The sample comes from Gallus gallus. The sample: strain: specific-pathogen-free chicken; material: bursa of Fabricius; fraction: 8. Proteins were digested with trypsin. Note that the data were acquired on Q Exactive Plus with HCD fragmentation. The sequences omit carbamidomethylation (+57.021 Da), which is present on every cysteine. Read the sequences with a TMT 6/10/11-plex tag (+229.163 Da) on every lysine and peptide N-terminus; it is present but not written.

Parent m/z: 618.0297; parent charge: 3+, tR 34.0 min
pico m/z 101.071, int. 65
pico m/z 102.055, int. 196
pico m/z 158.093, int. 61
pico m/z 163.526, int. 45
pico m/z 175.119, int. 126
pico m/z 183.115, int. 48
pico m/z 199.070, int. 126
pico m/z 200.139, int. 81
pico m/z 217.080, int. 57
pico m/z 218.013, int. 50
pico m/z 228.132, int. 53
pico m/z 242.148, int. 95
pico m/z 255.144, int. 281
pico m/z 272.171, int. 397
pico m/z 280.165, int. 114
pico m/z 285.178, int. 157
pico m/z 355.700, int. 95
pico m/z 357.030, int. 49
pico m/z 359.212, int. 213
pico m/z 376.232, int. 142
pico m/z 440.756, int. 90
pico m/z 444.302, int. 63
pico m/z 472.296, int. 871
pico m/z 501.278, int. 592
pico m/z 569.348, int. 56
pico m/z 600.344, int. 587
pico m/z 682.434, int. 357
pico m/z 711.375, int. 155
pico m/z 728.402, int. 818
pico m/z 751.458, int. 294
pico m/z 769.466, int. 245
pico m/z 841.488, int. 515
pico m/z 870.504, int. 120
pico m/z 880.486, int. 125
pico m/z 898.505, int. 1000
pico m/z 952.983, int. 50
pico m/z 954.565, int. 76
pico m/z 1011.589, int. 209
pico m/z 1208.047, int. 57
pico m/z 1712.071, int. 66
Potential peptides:
1) EIPLSEILQVTQPR (99%)
Modifications: only the fixed ones
Elemental formula: C80[13C]4H143N20[15N]O25
Precursor mass error: +0.2 ppm
Share of listed intensity explained: 87%
Backbone bonds with an ion: 12 of 13
Protein: Serine/threonine-protein kinase (PRKD3, E1C6T4)
Order taken from the database: T11-Q12
Peaks accounted for: imm Q = 101.071, imm E = 102.055, y1-NH3 = 158.093, y1 = 175.119, internal SE-H2O = 199.070, internal QV-CO = 200.139, internal SE = 217.080, internal QV = 228.132, internal LQ = 242.148, y2-NH3 = 255.144, y2 = 272.171, y6-H2O²⁺ = 355.700, b1 = 359.212, a2 = 444.302, b2 = 472.296, y4 = 501.278, b3 = 569.348, y5 = 600.344, b4 = 682.434, y6-NH3 = 711.375, y6 = 728.402, b5-H2O = 751.458, b5 = 769.466, y7 = 841.488, b6 = 898.505, y8 = 954.565, b7 = 1011.589